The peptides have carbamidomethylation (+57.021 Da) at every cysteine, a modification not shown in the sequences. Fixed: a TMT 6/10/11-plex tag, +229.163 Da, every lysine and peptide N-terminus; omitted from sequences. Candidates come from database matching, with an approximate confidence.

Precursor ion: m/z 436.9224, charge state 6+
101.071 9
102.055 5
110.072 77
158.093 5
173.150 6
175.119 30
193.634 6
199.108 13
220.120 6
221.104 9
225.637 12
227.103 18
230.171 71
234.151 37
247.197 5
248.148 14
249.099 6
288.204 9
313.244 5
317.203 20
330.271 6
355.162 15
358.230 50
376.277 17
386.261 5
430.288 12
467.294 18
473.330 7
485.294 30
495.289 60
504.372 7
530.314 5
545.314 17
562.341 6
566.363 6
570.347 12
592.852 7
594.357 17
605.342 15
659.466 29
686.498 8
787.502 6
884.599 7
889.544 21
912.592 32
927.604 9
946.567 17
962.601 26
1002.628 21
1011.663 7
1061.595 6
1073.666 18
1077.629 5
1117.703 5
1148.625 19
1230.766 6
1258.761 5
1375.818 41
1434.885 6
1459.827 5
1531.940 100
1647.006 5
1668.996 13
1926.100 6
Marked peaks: 175.119 (y1+) | 605.342 (y5+) | 962.601 (y6+) | 1077.629 (y7+) | 1434.885 (y8+) | 1531.940 (y9+) | 1668.996 (y10+) | 1926.100 (y12+) | 358.230 (b1+) | 495.289 (b2+) | 248.148 (b2++) | 594.357 (b3+) | 158.093 (y1-NH3+) | 530.314 (y7-H2O++) | 467.294 (a2+) | 566.363 (a3+) | 199.108 (internal PE-CO) | 227.103 (internal PE) | 355.162 (internal PEQ) | 570.347 (internal PKD) | 927.604 (internal PKDK) | 101.071 (Imm-Q) | 102.055 (Imm-E) | 110.072 (Imm-H) | 230.171 (cleaved tag)
Putative IDs: {"QHVPEQHPKDKPSFVR": 0.99}
Modified residues: only the fixed ones
Molecular formula: C110[13C]12H193N30[15N]3O30
Mass error: +0.1 ppm
Species: Homo sapiens
Order not shown by the fragments: E5-Q6, P12-V15

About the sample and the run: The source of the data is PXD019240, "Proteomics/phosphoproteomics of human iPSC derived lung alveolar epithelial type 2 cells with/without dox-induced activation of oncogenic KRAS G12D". Material from Homo sapiens was analysed. Sample conditions: strain: iPSC line with NKX2-1 GFP and SFTPC tdTomato reporters; material: iPSC-derived alveolar epithelial type 2 cells; genotype: doxycycline-inducible KRAS G12D in AAVS1; extract: whole proteome; tmt mix: doxycycline vs vehicle. Proteolysis was carried out with trypsin. The data come from Q Exactive HF-X. The software merged each recognised isotope cluster into one peak at charge 1.